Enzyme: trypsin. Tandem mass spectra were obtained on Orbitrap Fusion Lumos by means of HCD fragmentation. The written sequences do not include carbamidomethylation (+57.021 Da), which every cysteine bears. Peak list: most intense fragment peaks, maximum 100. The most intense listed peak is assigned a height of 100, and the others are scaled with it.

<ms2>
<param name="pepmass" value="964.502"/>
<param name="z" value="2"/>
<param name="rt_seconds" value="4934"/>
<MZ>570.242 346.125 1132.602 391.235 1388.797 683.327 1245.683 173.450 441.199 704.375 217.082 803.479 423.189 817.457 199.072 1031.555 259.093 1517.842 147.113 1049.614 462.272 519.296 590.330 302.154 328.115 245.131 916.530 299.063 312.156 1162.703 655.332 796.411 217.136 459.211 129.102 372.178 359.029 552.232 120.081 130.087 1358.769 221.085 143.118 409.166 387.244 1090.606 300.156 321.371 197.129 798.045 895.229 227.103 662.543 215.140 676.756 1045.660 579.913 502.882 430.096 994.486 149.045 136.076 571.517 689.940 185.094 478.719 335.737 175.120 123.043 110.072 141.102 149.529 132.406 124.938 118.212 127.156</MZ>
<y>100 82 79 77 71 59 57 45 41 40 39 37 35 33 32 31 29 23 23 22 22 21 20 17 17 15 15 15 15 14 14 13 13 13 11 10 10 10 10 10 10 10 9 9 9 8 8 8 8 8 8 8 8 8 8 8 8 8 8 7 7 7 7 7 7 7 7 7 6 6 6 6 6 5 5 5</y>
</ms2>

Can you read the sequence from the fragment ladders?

The precursor has m/z 964.502 and charge 2+, which gives a neutral mass of 1926.989 Da.

y series read C-terminus first; origin at water plus a proton (19.018):
y1 147.113: +128.095 = K
y3 391.235: +244.122 = maybe F + P, or L/I + M; order not shown
y4 462.272: +71.037 = A
y5 519.296: +57.024 = G
y6 590.330: +71.034 = A
y7 704.375: +114.045 = N
y8 817.457: +113.082 = L/I
y9 916.530: +99.073 = V
y10 1031.555: +115.025 = D
y11 1132.602: +101.047 = T
y12 1245.683: +113.081 = L/I
y13 1358.769: +113.086 = L/I
From the final y ion to the full peptide (MH+): 569.23 = a gap, left open

Take a proton (1.007) as the start and read the b series from the N-terminus:
b 312.156: +311.149 = a gap, left open
b 441.199: +129.043 = E
b 570.242: +129.043 = E
b 683.327: +113.085 = L/I
b 796.411: +113.084 = L/I

Putting the steps together: (311.149 Da)EELLTDVLNAGA(244.122 Da)K. This is not a full sequence. Each L may be isoleucine.

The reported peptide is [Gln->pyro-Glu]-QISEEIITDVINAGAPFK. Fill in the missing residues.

311.149 Da is [Gln->pyro-Glu]-QIS, whose residues add up to 311.148.
244.122 Da is PF, whose residues add up to 244.121.
Calculated mass 1926.994 Da; observed 1926.989 Da.

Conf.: 0.99
Ions assigned:
m/z 570.242: b5
m/z 346.125: SEE internal
m/z 1132.602: y11
m/z 391.235: y3
m/z 683.327: b6
m/z 1245.683: y12
m/z 441.199: b4
m/z 704.375: y7
m/z 217.082: SE internal
m/z 423.189: b4-H2O
m/z 817.457: y8
m/z 199.072: SE-H2O internal
m/z 1031.555: y10
m/z 259.093: EE internal
m/z 147.113: y1
m/z 462.272: y4
m/z 519.296: y5
m/z 590.330: y6
m/z 328.115: SEE-H2O internal
m/z 245.131: PF internal
m/z 916.530: y9
m/z 312.156: b3
m/z 655.332: a6
m/z 796.411: b7
m/z 217.136: PF-CO internal
m/z 459.211: ISEE internal
m/z 129.102: y1-H2O
m/z 372.178: EEI internal
m/z 552.232: b5-H2O
m/z 120.081: F immonium
m/z 130.087: y1-NH3
m/z 1358.769: y13
m/z 197.129: a2
m/z 215.140: IT internal